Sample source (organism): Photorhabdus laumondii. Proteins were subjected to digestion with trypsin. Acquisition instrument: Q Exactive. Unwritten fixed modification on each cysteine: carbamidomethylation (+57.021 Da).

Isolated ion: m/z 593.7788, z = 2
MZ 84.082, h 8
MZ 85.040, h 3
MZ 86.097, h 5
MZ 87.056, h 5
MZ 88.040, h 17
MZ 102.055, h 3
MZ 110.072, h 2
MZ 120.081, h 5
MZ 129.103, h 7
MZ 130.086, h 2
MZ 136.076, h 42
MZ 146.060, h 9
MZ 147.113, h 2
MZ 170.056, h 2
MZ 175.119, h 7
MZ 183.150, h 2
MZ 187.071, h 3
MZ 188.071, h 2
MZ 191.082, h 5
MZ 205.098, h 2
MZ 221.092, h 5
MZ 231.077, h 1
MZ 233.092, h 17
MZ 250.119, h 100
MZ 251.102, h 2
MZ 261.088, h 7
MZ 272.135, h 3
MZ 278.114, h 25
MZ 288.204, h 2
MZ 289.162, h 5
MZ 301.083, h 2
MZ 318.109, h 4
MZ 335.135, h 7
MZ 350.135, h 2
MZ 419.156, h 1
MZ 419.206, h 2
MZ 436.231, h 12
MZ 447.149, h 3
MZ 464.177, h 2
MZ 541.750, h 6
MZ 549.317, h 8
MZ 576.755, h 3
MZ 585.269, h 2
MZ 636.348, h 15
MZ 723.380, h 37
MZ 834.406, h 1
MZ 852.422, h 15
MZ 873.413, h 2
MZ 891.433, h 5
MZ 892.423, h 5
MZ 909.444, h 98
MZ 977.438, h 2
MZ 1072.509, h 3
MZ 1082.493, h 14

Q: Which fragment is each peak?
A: 175.119 y1, 289.162 y2, 436.231 y3, 549.317 y4, 636.348 y5, 723.380 y6, 852.422 y7, 909.444 y8, 1072.509 y9, 278.114 b2, 335.135 b3, 464.177 b4, 272.135 y2-NH3, 419.206 y3-NH3, 834.406 y7-H2O, 891.433 y8-H2O, 892.423 y8-NH3, 261.088 b2-NH3, 318.109 b3-NH3, 447.149 b4-NH3, 87.056 a1, 250.119 a2, 585.269 precursor-NH3++, 187.071 internal GE, 221.092 internal YG, 350.135 internal YGE, 86.097 immonium L/I, 102.055 immonium E, 120.081 immonium F, 136.076 immonium Y

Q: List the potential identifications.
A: {"NYGESSLFNR": "almost certain"}

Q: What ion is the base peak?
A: That's a2 at m/z 250.119, in other words the first 2 residues (NY), charge 1+, minus CO.

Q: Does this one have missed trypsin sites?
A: None.